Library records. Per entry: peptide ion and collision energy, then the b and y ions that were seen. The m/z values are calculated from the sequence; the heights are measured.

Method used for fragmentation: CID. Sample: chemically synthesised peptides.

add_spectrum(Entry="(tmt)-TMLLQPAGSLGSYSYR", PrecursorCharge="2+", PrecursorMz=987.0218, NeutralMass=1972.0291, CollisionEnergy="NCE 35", peakList=[(331.218, 60, "b1"), (425.214, 10, "y3"), (462.258, 170, "b2"), (575.342, 300, "b3"), (588.278, 20, "y4"), (675.310, 30, "y5"), (688.427, 360, "b4"), (732.331, 60, "y6"), (816.485, 689, "b5"), (845.415, 30, "y7"), (913.538, 20, "b6"), (932.447, 30, "y8"), (989.469, 10, "y9"), (1041.596, 20, "b8"), (1060.506, 40, "y10"), (1128.628, 30, "b9"), (1157.559, 999, "y11"), (1241.713, 30, "b10"), (1285.617, 260, "y12"), (1298.734, 20, "b11"), (1385.766, 20, "b12"), (1398.701, 210, "y13"), (1511.785, 90, "y14"), (1548.829, 10, "b13"), (1635.861, 10, "b14"), (1642.826, 80, "y15"), (1798.925, 20, "b15")])

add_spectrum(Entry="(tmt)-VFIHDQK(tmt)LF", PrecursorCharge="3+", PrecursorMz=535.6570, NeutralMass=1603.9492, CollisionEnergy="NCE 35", peakList=[(279.170, 38, "y2"), (329.239, 38, "b1"), (363.729, 500, "b4++"), (421.242, 768, "b5++"), (476.307, 307, "b2"), (485.271, 653, "b6++"), (508.790, 346, "y6++"), (589.391, 999, "b3"), (636.428, 384, "y3"), (663.900, 77, "b7++"), (720.442, 38, "b8++"), (726.450, 307, "b4"), (764.487, 307, "y4"), (841.477, 77, "b5"), (879.514, 500, "y5")])

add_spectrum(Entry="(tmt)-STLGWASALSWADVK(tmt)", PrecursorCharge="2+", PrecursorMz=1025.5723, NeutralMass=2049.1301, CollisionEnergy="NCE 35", peakList=[(317.202, 60, "b1"), (376.276, 300, "y1"), (418.250, 150, "b2"), (475.344, 999, "y2"), (531.334, 210, "b3"), (588.355, 370, "b4"), (590.371, 200, "y3"), (661.408, 240, "y4"), (774.435, 490, "b5"), (816.951, 60, "y13++"), (845.472, 519, "b6"), (847.488, 340, "y5"), (867.475, 10, "y14++"), (932.504, 320, "b7"), (934.520, 639, "y6"), (1003.541, 430, "b8"), (1047.604, 300, "y7"), (1116.625, 519, "b9"), (1118.641, 270, "y8"), (1203.657, 240, "b10"), (1205.673, 519, "y9"), (1276.710, 529, "y10"), (1389.736, 40, "b11"), (1460.774, 120, "b12"), (1462.789, 160, "y11"), (1519.811, 330, "y12"), (1575.800, 699, "b13"), (1632.895, 80, "y13"), (1674.869, 150, "b14"), (1733.942, 60, "y14")])

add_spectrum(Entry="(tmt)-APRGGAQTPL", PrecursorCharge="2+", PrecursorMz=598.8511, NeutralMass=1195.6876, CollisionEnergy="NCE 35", peakList=[(229.155, 579, "y2"), (301.207, 210, "b1"), (330.202, 95, "y3"), (334.706, 21, "b5++"), (370.224, 42, "b6++"), (398.260, 21, "b2"), (434.254, 273, "b7++"), (448.751, 105, "y9++"), (458.261, 11, "y4"), (484.777, 999, "b8++"), (533.304, 305, "b9++"), (554.361, 137, "b3"), (586.320, 32, "y6"), (611.383, 11, "b4"), (668.404, 32, "b5"), (739.441, 42, "b6"), (799.442, 21, "y8"), (867.500, 200, "b7"), (896.495, 421, "y9"), (968.547, 641, "b8")])

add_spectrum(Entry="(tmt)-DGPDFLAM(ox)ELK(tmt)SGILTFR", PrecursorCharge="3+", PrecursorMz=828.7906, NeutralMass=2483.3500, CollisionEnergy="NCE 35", peakList=[(614.298, 999, "b4"), (632.403, 333, "y9++"), (793.457, 333, "y7"), (936.037, 666, "y14++"), (1070.587, 666, "y17++")])

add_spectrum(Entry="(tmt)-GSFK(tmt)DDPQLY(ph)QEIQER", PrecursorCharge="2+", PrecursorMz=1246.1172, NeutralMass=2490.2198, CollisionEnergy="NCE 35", peakList=[(545.304, 10, "y4"), (674.347, 10, "y5"), (802.405, 10, "y6"), (878.550, 30, "b4"), (993.577, 310, "b5"), (1045.435, 30, "y7"), (1059.509, 10, "y14++"), (1103.025, 10, "y15++"), (1108.604, 999, "b6"), (1158.519, 40, "y8"), (1205.657, 30, "b7"), (1286.578, 90, "y9"), (1333.715, 20, "b8"), (1383.630, 769, "y10"), (1446.799, 20, "b9"), (1498.657, 140, "y11"), (1613.684, 20, "y12"), (1946.930, 10, "b12")])

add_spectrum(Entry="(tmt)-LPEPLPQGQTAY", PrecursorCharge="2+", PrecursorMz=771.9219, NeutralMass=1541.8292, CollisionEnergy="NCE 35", peakList=[(343.254, 441, "b1"), (354.166, 59, "y3"), (539.246, 59, "y5"), (569.350, 411, "b3"), (666.402, 29, "b4"), (667.305, 88, "y6"), (764.357, 441, "y7"), (779.486, 999, "b5"), (974.494, 353, "y9"), (1004.598, 147, "b7"), (1061.619, 59, "b8"), (1189.678, 176, "b9"), (1200.589, 588, "y11")])